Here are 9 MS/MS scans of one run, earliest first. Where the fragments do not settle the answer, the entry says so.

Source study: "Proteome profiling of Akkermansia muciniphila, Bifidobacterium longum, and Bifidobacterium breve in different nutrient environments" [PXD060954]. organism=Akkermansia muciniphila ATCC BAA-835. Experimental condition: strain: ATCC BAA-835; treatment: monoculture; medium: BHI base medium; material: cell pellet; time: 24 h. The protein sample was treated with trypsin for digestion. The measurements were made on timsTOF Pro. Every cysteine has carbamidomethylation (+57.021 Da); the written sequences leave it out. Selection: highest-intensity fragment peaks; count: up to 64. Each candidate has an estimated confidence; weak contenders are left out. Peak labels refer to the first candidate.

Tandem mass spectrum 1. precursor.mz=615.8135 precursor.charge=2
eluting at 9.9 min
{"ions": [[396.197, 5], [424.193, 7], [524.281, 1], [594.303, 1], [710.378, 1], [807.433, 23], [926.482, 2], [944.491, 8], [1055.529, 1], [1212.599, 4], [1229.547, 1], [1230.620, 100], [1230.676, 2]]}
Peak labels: a4 = 396.197, b4 = 424.193, y4 = 524.281, y6 = 710.378, y7 = 807.433, y8-18 = 926.482, y8 = 944.491, y9-17 = 1055.529, precursor = 1230.620
Call: TGQHPSVTTFR 0.90
PTMs: none; Elemental formula: C53H83N17O17; Bonds covered: 4 of 10; Precursor neutral mass: 1229.612 Da

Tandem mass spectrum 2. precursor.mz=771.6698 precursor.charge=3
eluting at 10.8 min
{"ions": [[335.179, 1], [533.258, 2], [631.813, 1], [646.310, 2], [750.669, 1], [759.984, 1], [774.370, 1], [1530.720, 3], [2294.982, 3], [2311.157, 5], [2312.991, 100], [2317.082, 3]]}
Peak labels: precursor = 2312.991
Call: DNHLM[Oxidation]TDGNTEHLQECINR 0.60
Precursor neutral mass: 2311.988 Da

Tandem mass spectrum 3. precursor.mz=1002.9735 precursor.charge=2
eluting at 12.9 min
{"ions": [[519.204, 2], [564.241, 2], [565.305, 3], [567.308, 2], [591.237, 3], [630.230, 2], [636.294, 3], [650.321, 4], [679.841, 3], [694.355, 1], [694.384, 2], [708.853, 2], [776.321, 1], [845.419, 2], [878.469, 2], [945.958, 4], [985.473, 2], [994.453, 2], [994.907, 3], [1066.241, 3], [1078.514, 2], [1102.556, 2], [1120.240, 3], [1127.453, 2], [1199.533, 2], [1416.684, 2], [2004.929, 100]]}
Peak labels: b5 = 519.204, b11^2 = 564.241, y4 = 565.305, b12-17^2 = 591.237, b7-17 = 630.230, y11^2 = 679.841, y5 = 694.355, y7 = 878.469, y17^2 = 945.958, precursor-17^2 = 994.453, y9 = 1102.556, b11 = 1127.453, precursor = 2004.929
Call: NAMMAAGQQSHALEDFKR 0.90
PTMs: none; Elemental formula: C83H133N27O27S2; Bonds covered: 7 of 17; Precursor neutral mass: 2003.932 Da

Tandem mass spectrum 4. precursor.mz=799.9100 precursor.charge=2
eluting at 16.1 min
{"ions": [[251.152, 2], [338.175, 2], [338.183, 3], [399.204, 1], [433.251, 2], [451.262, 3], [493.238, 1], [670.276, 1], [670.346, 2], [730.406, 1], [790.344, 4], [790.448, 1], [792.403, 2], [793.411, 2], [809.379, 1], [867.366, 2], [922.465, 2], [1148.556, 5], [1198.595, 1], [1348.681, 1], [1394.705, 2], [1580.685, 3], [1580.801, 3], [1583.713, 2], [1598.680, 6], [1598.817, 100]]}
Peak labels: b2 = 251.152, b3 = 338.183, b4-18 = 433.251, b4 = 451.262, b7 = 790.448, y7 = 809.379, y8 = 922.465, y10 = 1148.556, y12 = 1348.681, precursor = 1598.817
Call: HLSLPELGEQGQYK 0.90
PTMs: none; Elemental formula: C71H111N19O23; Bonds covered: 5 of 13; Precursor neutral mass: 1597.805 Da

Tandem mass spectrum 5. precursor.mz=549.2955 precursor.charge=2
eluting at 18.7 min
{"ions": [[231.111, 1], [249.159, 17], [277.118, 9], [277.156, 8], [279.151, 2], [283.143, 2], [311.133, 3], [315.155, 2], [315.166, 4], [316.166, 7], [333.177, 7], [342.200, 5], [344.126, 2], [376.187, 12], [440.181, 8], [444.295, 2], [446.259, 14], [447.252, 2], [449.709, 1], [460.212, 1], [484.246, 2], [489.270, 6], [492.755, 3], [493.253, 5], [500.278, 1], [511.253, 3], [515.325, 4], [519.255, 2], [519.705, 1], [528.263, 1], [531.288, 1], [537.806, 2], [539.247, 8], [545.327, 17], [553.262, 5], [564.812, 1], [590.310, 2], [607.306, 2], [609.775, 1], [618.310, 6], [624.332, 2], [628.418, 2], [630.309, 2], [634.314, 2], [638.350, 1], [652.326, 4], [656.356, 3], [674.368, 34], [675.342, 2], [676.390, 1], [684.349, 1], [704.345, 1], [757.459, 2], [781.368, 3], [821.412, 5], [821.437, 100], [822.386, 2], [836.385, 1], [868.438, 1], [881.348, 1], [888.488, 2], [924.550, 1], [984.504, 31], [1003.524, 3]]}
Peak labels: a2 = 249.159, internal FE = 277.118, b2 = 277.156, y3-18 = 315.166, y3 = 333.177, internal EVI = 342.200, internal FEV = 376.187, internal YFE = 440.181, y4 = 446.259, y8-17^2 = 484.246, internal FEVI = 489.270, y8^2 = 492.755, internal YFEV = 539.247, y5 = 545.327, b4 = 553.262, a5 = 624.332, b5-18 = 634.314, b5 = 652.326, y6-18 = 656.356, y6 = 674.368, y7 = 821.437, y8 = 984.504
Call: IYFEVIEGK 0.99
PTMs: none; Elemental formula: C53H80N10O15; Bonds covered: 6 of 8; Precursor neutral mass: 1096.576 Da

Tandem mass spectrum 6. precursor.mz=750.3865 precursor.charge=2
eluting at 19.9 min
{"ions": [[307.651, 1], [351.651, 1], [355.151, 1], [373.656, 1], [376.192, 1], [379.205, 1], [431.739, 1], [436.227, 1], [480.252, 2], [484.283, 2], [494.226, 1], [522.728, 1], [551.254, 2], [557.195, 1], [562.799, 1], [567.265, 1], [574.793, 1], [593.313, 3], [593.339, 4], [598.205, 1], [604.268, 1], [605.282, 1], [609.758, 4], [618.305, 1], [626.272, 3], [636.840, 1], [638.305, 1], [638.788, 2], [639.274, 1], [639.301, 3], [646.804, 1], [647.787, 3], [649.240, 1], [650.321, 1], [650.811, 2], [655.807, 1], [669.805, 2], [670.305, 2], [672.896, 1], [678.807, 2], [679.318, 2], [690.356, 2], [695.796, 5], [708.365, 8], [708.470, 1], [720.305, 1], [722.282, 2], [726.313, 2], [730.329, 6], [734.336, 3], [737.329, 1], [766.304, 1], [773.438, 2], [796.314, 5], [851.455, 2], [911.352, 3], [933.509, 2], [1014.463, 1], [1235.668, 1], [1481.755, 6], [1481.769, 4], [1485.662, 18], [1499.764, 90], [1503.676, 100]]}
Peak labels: y7^2 = 376.192, b4 = 379.205, b9^2 = 431.739, b5 = 436.227, b6 = 551.254, y5 = 567.265, b7 = 650.321, b10 = 933.509, precursor = 1499.764
Call: HGALGDVVLAMGTMK 0.90
PTMs: none; Elemental formula: C64H110N18O19S2; Bonds covered: 7 of 14; Precursor neutral mass: 1498.758 Da

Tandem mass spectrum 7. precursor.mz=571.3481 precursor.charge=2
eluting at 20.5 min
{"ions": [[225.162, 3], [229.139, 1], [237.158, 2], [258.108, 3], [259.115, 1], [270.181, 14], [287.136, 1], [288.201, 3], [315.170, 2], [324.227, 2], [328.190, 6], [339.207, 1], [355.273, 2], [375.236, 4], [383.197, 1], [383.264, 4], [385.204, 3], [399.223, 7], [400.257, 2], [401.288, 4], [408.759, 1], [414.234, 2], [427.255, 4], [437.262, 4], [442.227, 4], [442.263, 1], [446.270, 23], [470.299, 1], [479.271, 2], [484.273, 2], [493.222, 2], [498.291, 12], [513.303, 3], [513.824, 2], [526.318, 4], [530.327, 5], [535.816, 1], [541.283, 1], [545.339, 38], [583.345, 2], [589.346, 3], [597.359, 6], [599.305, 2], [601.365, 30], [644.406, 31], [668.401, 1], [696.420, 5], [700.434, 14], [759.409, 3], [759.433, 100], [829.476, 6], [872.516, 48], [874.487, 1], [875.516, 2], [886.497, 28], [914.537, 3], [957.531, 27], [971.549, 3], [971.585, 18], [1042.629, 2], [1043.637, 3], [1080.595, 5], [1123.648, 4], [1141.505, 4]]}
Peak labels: b3 = 270.181, y3 = 375.236, b4 = 383.264, internal AVID = 399.223, internal VIDV = 427.255, y4 = 446.270, a5 = 470.299, b5 = 498.291, y10-17^2 = 513.303, y5 = 545.339, b6 = 597.359, y6 = 644.406, b7 = 696.420, y7 = 759.433, y8 = 872.516, y9 = 971.585, y10 = 1042.629
Call: VAVIDVVALSR 0.99
PTMs: none; Elemental formula: C51H92N14O15; Bonds covered: 8 of 10; Precursor neutral mass: 1140.682 Da
Likely co-fragmented peptide: ALAGEVAELIR (2+), giving y2 = 288.201, y3 = 401.288, b5 = 442.227, y4 = 530.327, y5 = 601.365, y6 = 700.434, y7 = 829.476, y8 = 886.497, y9 = 957.531

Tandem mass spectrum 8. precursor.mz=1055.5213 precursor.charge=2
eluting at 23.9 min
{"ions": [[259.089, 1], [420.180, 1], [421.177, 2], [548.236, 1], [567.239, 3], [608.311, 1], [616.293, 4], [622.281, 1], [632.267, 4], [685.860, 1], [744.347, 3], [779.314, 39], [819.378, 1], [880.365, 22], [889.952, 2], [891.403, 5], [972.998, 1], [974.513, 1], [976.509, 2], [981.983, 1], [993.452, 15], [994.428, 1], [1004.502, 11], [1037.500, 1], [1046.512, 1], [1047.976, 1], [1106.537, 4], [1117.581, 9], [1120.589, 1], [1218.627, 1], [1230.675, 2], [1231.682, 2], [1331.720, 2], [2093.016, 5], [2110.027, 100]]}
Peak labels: y2-17 = 259.089, y4 = 420.180, y5 = 567.239, b6 = 616.293, internal PDFSGQ = 632.267, b7 = 744.347, y7 = 779.314, y8 = 880.365, b18-18^2 = 972.998, a9 = 976.509, b18^2 = 981.983, y9 = 993.452, b9 = 1004.502, precursor-18^2 = 1046.512, y10 = 1106.537, b10 = 1117.581, b11 = 1230.675, b11+i = 1231.682, b12 = 1331.720, precursor = 2110.027
Call: GKDISDQFLILTPDFSGQE 0.99
PTMs: none; Elemental formula: C94H144N22O33; Bonds covered: 9 of 18; Precursor neutral mass: 2109.028 Da

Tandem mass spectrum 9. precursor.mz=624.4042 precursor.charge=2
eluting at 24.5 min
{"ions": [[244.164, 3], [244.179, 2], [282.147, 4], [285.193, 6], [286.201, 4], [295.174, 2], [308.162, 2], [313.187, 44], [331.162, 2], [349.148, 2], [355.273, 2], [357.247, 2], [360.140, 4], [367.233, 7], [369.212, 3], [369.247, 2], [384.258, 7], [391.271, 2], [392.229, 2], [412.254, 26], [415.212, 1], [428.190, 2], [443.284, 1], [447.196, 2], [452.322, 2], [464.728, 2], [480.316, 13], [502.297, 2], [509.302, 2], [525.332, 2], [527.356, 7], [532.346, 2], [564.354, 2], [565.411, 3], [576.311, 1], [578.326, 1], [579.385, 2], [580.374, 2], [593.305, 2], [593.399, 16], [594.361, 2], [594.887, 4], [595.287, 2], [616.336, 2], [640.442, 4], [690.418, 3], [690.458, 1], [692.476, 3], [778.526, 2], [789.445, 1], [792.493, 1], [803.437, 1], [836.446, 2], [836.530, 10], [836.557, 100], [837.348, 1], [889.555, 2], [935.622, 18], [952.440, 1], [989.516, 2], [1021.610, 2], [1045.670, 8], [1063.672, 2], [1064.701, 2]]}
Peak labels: y2 = 244.164, a3 = 285.193, b3-18 = 295.174, b3 = 313.187, y3 = 357.247, internal PVLG = 367.233, a4 = 384.258, b4 = 412.254, y4-18 = 452.322, internal PVLGI = 480.316, b5 = 509.302, y5 = 527.356, y10^2 = 532.346, y11-17^2 = 580.374, internal PVLGII = 593.399, y6 = 640.442, y8 = 836.557, y9 = 935.622, y10 = 1063.672
Call: ALQVPVLGIIPK 0.99
PTMs: none; Elemental formula: C60H106N14O14; Bonds covered: 8 of 11; Precursor neutral mass: 1246.794 Da